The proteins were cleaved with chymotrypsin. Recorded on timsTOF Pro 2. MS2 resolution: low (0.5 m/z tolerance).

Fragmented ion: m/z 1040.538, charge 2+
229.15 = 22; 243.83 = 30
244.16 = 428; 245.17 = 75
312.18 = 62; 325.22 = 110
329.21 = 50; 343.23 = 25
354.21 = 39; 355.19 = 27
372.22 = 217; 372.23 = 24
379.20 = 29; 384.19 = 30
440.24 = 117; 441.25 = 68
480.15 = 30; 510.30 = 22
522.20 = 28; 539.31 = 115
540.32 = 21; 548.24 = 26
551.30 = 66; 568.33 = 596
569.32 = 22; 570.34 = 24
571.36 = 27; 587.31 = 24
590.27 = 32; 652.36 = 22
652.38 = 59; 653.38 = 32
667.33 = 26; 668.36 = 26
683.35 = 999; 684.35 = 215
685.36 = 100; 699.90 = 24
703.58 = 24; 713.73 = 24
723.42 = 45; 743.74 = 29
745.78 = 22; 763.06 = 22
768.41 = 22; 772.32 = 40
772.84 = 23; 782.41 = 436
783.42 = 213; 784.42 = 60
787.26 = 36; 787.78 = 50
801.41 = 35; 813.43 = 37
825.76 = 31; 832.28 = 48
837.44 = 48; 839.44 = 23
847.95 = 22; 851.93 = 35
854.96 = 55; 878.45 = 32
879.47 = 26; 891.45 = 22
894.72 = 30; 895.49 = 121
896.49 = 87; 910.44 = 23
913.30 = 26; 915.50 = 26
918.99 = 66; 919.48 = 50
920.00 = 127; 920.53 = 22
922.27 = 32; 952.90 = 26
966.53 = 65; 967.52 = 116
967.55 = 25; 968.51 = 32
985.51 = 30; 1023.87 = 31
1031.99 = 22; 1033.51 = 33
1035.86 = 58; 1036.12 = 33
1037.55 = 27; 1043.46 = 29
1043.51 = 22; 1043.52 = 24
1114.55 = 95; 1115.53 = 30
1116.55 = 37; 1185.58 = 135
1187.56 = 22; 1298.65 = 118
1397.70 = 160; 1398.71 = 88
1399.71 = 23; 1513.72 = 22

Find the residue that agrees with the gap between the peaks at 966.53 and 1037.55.
The separation is 71.02, consistent with alanine (A) at residue mass 71.04.

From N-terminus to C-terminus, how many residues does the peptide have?
Length: 19 residues.

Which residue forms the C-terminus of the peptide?
Glutamine, symbol Q.

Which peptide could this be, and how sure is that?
{"LVIDDETKEAAIVDPVQPQ": "99%"}

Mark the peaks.
244.16 is y2 | 354.21 is y3-H2O | 372.22 is y3 | 539.31 is b5-NH3 | 540.32 is b5-NH3 isotope | 551.30 is y5-NH3 | 568.33 is y5 | 569.32 is y5 isotope | 667.33 is b6-H2O | 683.35 is y6 | 684.35 is y6 isotope | 685.36 is b6 | 768.41 is b7-H2O | 782.41 is y7 | 783.42 is y7 isotope | 895.49 is y8 | 966.53 is y9 | 967.52 is b18++ | 1037.55 is y10 | 1043.46 is b9 | 1114.55 is b10 | 1115.53 is b10 isotope | 1185.58 is b11 | 1298.65 is b12 | 1397.70 is b13 | 1398.71 is b13 isotope

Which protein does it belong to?
Hydroxyacylglutathione hydrolase, mitochondrial (HAGH, Q16775), residues 64 to 82.

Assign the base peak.
Ion y6 is the peak at m/z 683.35: the last 6 residues (DPVQPQ), charge 1+.

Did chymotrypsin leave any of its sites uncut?
1 in total, after L1.

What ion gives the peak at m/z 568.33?
You are looking at y5 at m/z 568.33, which corresponds to the last 5 residues (PVQPQ), charge 1+.